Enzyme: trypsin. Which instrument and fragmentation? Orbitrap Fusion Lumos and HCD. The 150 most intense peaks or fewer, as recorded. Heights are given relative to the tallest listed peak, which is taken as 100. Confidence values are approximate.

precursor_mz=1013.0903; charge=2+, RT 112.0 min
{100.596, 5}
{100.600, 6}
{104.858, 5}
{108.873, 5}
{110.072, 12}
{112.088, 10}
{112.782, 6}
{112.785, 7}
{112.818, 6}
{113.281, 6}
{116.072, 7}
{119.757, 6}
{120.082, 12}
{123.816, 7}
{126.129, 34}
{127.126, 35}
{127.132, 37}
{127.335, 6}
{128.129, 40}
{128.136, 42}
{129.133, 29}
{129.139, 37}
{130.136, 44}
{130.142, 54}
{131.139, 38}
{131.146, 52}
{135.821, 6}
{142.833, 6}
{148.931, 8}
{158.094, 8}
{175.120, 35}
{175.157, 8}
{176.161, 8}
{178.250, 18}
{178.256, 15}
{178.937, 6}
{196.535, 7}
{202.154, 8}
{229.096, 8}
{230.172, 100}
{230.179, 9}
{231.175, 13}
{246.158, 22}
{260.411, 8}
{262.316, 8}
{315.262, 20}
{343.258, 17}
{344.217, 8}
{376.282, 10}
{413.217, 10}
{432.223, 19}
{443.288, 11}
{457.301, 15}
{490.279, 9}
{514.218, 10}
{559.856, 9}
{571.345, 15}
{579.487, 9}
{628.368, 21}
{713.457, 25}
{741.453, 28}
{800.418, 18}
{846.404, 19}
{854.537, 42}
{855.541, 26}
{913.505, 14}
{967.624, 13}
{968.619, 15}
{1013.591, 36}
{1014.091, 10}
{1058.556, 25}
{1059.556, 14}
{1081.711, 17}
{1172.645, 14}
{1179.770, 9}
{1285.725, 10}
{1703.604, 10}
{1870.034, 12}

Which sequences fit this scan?
[TMT6plex]-LNNGLLILVSPTEGEAR
How sure: 99%

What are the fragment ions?
230.172 is whole tag, 130.142 is reporter, 131.146 is reporter, 130.136 is reporter, 128.136 is reporter, 854.537 is b6, 128.129 is reporter, 131.139 is reporter, 129.139 is reporter, 127.132 is reporter, 175.120 is y1, 127.126 is reporter, 126.129 is reporter, 129.133 is reporter, 741.453 is b5, 855.541 is b6 13C, 713.457 is a5, 1058.556 is y10, 246.158 is y2, 628.368 is b4, 315.262 is a1, 846.404 is y8, 432.223 is y4, 343.258 is b1, 457.301 is b2, 968.619 is b7 13C, 571.345 is b3, 1059.556 is y10 13C, 231.175 is whole tag 13C, 967.624 is b7, 112.088 is Imm-R-NH3, 514.218 is internal PTEGE, 1179.770 is b9, 158.094 is y1-NH3

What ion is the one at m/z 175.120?
m/z 175.120 is y1: the last residue (R), charge 1+.